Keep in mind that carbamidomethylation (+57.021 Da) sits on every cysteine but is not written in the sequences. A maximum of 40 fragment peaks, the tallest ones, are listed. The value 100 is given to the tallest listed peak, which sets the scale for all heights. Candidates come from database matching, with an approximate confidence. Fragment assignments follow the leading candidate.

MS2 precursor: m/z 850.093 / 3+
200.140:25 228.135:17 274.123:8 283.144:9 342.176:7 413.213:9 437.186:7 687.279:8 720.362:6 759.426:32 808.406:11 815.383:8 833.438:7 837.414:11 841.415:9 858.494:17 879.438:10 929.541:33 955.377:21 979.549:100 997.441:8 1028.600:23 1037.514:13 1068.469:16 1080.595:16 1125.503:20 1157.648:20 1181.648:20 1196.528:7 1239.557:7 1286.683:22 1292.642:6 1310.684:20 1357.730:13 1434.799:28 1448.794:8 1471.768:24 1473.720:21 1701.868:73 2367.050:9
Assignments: a2 (283.144), internal PSDVCQ (687.279), b7 (837.414), y9 (979.549), b8 (997.441), y10 (1080.595), b9 (1125.503), y11 (1181.648), y12 (1310.684)
Best match: YFKPSDVCQIETTPSSSTLFIK - good
Theoretical neutral mass: 2547.2567 Da
Share of listed intensity explained: 29%
Bond coverage: 7 of 21
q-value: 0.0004
Protein: Titin isoform X1 (ttn.1, A0AC58GHJ4)
Location: 14742-14763
Order not fixed by the main ion series: Y1-V7, P14-K22

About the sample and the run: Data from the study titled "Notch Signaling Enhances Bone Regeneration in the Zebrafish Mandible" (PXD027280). The sample comes from Danio rerio. Sample details: material: regenerating mandible tissue. Protein digestion was performed with trypsin. The instrument was Q Exactive HF. Fragment m/z values are singly charged equivalents where a charge could be assigned, and as recorded otherwise.